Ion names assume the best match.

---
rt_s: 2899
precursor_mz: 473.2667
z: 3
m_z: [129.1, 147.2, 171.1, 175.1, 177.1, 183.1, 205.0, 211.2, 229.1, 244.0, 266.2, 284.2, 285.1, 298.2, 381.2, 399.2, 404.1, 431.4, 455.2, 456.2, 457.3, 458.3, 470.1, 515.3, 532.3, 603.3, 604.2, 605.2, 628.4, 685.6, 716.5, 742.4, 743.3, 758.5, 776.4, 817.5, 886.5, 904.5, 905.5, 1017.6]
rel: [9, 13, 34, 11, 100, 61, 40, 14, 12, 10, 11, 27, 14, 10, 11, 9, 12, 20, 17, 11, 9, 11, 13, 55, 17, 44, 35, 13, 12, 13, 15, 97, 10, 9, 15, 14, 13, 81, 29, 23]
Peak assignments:
147.2: y1
284.2: y2
431.4: y3
532.3: y4
603.3: y5
716.5: y6
817.5: y7
904.5: y8
1017.6: y9
205.0: b2
886.5: b9
129.1: y1-H2O
266.2: y2-H2O
515.3: y4-NH3
177.1: a2
905.5: y8+i
Sequences that fit:
* GFVPISTIATFHK - firm, 99%
Modified residues: none
Formula: C68H104N16O17
Calculated mass: 1416.7765 Da
Precursor mass error: +1.2 ppm
Explained intensity: 53%
Backbone bonds with an ion: 10 of 12
Precursor neutral mass: 1416.778 Da

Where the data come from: Sample organism: Arabidopsis thaliana. Sample details: treatment: CLE45 peptide; material: roots; dose: 20 nM; time: 3 h treatment; extract: anti-GFP immunoprecipitate, gel lane 15-250 kDa. Digested with trypsin. Which instrument? Orbitrap Fusion. Fragment m/z values are accurate only to about 0.5.